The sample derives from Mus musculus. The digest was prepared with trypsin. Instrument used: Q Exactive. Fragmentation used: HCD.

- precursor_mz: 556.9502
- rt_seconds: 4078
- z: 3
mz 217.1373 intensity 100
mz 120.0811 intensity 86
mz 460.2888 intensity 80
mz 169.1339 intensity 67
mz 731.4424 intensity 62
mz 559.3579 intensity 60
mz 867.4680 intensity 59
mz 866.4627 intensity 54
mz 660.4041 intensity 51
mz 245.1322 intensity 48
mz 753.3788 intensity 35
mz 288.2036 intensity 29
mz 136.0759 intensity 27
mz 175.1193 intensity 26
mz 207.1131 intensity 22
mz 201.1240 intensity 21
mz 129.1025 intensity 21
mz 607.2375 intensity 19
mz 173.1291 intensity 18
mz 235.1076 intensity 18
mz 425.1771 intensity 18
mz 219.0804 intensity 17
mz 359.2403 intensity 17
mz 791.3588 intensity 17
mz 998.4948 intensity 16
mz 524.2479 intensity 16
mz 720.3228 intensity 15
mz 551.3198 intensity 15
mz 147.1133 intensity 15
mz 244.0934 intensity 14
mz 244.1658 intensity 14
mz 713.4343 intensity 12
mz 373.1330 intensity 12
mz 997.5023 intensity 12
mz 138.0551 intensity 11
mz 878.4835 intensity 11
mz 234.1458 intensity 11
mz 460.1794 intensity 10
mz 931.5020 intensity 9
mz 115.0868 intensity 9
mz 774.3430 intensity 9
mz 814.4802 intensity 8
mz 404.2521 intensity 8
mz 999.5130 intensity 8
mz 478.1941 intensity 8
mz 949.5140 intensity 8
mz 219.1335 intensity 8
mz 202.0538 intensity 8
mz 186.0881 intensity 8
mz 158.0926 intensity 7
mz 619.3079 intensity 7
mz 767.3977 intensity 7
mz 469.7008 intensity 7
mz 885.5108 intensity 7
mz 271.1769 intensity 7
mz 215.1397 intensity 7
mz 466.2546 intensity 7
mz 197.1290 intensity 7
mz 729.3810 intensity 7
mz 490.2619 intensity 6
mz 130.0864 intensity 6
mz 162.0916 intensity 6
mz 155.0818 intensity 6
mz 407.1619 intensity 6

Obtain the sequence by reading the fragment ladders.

Precursor m/z 556.9502 at 3+ works out to 1667.829 Da neutral mass.

Take water plus a proton (19.018) as the start and read the y series from the C-terminus:
y1 175.1193: +156.1015 = R
y2 288.2036: +113.0843 = L/I
y3 359.2403: +71.0367 = A
y4 460.2888: +101.0485 = T
y5 559.3579: +99.0691 = V
y6 660.4041: +101.0462 = T
y7 731.4424: +71.0383 = A
y8 878.4835: +147.0411 = M(+15.99)
y9 949.5140: +71.0305 = A
From: last y ion; to: whole peptide (MH+); difference: 719.32 = a gap of unknown composition

b series, read from the N-terminus, beginning at a proton (1.007):
b2 235.1076: +234.1003 = a gap, perhaps A + Y, or F + S, or H + P
b4 478.1941: +243.0865 = a gap, perhaps D + Q, or E + N, or G + W
b5 607.2375: +129.0434 = E
b6 720.3228: +113.0853 = L/I
b7 791.3588: +71.0360 = A

Partial sequence: [234.1003 Da][243.0865 Da]ELAM[Oxidation]ATVTALR. Read L as L or I.

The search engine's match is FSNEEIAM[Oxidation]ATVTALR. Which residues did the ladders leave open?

Gap 234.1003 -> FS (234.100)
Gap 243.0865 -> NE (243.086)
The whole peptide comes to 1667.819 Da, against 1667.829 measured.

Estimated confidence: near certain
Peak annotations:
ion	m/z
imm F	120.0811
y4	460.2888
y7	731.4424
y5	559.3579
y6	660.4041
y2	288.2036
y1	175.1193
a2	207.1131
internal TV	201.1240
b5	607.2375
internal TV-CO	173.1291
b2	235.1076
internal AM[Oxidation]	219.0804
y3	359.2403
b7	791.3588
b6	720.3228
internal NE	244.0934
y7-H2O	713.4343
internal NEE	373.1330
y8	878.4835
b4-H2O	460.1794
y9-H2O	931.5020
y8-CH4SO	814.4802
b4	478.1941
y9	949.5140
y1-NH3	158.0926
y9-CH4SO	885.5108
y2-NH3	271.1769
y9-H2O 2+	466.2546